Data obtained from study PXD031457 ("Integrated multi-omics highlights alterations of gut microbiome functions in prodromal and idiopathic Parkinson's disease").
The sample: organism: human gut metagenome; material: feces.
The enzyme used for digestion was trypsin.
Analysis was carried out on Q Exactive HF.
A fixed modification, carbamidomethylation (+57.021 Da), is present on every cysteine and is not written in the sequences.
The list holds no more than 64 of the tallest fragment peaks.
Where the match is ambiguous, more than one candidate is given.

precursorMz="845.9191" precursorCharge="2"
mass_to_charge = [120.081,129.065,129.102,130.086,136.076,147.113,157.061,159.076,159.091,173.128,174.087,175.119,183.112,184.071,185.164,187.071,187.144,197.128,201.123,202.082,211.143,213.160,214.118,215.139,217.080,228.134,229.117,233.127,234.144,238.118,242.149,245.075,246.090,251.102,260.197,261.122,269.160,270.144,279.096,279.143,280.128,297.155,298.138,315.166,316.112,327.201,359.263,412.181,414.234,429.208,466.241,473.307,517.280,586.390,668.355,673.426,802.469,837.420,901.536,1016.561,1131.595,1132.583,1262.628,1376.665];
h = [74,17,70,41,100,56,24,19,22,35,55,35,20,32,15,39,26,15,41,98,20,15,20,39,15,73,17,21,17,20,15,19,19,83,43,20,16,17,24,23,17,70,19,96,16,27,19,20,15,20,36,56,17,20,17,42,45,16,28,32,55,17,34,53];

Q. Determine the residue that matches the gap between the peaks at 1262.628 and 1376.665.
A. The gap comes to 114.037. The residue that fits is asparagine (N), residue mass 114.043.

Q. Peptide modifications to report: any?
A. No reportable modification.

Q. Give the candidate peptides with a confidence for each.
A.
- NSINMDDVESINVLK (prob. 0.99)

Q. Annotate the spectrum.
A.
mz,ion
129.102,y1-H2O
130.086,y1-NH3
147.113,y1
173.128,int SI-CO
174.087,a2
183.112,int SI-H2O
184.071,b2-H2O
185.164,int VL-CO
201.123,int SI
202.082,b2
213.160,int VL
214.118,int NV
217.080,int ES
228.134,int IN
229.117,int VE
246.090,int NM
260.197,y2
297.155,b3-H2O
298.138,b3-NH3
315.166,b3
327.201,int INV
359.263,y3
412.181,b4-NH3
414.234,int SINV
429.208,b4
473.307,y4
586.390,y5
673.426,y6
802.469,y7
901.536,y8
1016.561,y9
1131.595,y10
1262.628,y11
1376.665,y12